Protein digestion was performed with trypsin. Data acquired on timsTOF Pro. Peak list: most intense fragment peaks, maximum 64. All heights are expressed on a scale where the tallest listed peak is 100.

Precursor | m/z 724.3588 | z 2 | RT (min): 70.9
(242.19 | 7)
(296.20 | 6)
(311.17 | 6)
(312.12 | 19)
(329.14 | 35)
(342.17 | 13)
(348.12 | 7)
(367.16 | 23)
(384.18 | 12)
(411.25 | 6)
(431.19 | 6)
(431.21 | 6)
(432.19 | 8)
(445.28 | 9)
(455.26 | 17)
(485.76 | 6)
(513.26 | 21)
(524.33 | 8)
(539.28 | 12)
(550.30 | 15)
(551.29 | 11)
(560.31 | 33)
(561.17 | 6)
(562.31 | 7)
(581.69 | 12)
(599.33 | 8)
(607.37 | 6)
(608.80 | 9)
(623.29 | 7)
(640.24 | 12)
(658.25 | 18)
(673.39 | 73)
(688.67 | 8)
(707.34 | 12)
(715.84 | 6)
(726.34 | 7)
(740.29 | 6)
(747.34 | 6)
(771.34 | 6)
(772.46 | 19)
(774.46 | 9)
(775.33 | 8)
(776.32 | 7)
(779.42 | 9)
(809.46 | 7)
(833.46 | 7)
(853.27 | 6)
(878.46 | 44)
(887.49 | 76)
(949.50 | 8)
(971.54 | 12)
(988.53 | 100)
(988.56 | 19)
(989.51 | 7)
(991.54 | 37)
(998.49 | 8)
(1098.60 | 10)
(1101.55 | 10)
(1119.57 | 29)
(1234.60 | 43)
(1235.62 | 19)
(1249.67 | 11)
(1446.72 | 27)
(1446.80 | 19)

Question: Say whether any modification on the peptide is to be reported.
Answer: None to report.

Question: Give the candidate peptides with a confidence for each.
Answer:
#1 VNDMTDVIDNALK (confidence 0.99)

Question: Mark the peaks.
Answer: 242.19 -> y2-H2O, 329.14 -> b3, 445.28 -> y4, 551.29 -> y10-H2O++, 560.31 -> y5, 608.80 -> y11-H2O++, 658.25 -> b6-H2O, 673.39 -> y6, 715.84 -> prec-NH3++, 747.34 -> a7, 772.46 -> y7, 775.33 -> b7, 887.49 -> y8, 988.53 -> y9, 1101.55 -> y10-H2O, 1119.57 -> y10, 1234.60 -> y11

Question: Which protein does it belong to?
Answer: Aminopeptidase (SAMN05444388_101787, A0A1M6Q3V5), residues 253 to 265; number of other genes with the same peptide: 1.

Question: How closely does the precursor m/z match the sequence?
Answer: The mass error is +0.4 ppm, as the calculated m/z is 724.3585.

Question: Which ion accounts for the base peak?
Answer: The ion at m/z 988.53 is y9, corresponding to the last 9 residues (TDVIDNALK), charge 1+.